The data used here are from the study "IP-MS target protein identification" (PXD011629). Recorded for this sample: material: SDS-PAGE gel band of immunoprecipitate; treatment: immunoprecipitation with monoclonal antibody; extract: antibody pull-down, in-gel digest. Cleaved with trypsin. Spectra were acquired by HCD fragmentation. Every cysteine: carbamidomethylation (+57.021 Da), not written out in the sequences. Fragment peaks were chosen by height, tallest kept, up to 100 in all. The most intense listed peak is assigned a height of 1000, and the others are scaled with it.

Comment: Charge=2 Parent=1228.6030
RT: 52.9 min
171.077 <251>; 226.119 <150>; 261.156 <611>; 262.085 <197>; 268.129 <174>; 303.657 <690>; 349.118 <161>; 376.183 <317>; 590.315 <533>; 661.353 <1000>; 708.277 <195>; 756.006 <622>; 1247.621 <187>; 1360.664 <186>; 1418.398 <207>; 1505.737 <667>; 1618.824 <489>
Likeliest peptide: TQM(+15.99)NSFLLSTASQQEIATLDNK
Match probability: 90%
PTMs: oxidation on M3 | Chemical formula: C103H170N28O39S | Theoretical neutral mass: 2455.1901 Da | Share of listed intensity explained: 60% | Backbone bonds with an ion: 6 of 21 | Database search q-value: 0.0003 | From protein: SWI/SNF-related matrix-associated actin-dependent regulator of chromatin subfamily D member 1 (SMARCD1, Q96GM5) | Location: 402-423 | Order taken from the database: T1-L7, S9-I16, T18-L19, N21-K22
Assigned peaks:
261.16,y2
262.09,M(+15.99)N internal
349.12,M(+15.99)NS internal
376.18,y3
590.32,y5
661.35,y6
1505.74,y14
1618.82,y15